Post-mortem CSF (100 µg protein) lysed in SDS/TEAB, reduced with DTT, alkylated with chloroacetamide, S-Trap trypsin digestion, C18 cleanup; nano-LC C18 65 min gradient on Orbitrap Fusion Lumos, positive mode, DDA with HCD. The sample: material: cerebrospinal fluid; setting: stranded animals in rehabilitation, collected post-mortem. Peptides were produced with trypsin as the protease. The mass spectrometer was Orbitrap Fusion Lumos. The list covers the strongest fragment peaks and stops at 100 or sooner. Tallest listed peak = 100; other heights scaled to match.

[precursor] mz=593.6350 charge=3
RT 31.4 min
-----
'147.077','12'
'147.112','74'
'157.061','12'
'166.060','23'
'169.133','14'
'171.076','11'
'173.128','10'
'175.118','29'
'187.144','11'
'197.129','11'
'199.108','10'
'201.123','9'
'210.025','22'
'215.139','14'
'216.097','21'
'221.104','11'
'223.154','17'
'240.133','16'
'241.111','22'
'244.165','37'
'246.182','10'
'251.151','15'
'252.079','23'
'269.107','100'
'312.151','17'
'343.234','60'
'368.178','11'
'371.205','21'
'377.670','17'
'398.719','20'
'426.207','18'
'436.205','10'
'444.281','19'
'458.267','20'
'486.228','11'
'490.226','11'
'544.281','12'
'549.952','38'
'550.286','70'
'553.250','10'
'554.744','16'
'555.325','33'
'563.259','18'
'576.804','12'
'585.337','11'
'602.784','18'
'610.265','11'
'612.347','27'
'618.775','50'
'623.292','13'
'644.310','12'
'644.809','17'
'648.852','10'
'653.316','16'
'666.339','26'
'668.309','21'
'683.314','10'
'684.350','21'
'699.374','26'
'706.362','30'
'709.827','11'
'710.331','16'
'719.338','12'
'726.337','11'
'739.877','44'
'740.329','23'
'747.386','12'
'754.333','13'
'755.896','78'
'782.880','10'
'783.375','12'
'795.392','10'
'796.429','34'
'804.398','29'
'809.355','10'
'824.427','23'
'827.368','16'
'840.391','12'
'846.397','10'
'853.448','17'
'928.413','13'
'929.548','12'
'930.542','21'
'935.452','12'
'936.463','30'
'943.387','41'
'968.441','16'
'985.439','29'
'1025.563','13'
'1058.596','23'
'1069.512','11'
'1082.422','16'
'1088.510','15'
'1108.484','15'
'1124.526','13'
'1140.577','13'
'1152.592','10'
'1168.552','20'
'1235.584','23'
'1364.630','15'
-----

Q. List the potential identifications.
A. MHVDRDPQEQVTPVK
How sure: very strong, 99%

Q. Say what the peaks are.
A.
* 147.112 = y1
* 241.111 = a2
* 246.182 = y2
* 269.107 = b2
* 343.234 = y3
* 368.178 = b3
* 371.205 = internal VDR
* 377.670 = b6(2+)
* 444.281 = y4
* 486.228 = internal VDRD
* 490.226 = b8(2+)
* 549.952 = y14(3+)
* 550.286 = y14(3+) M+1
* 554.744 = b9(2+)
* 610.265 = b10-NH3(2+)
* 618.775 = b10(2+)
* 648.852 = y11(2+)
* 668.309 = b11(2+)
* 706.362 = y12(2+)
* 709.827 = b12-H2O(2+)
* 710.331 = b12-H2O(2+) M+1
* 726.337 = a6
* 747.386 = y13-NH3(2+)
* 754.333 = b6
* 755.896 = y13(2+)
* 824.427 = y14(2+)
* 1025.563 = y9
* 1108.484 = b9
* 1140.577 = y10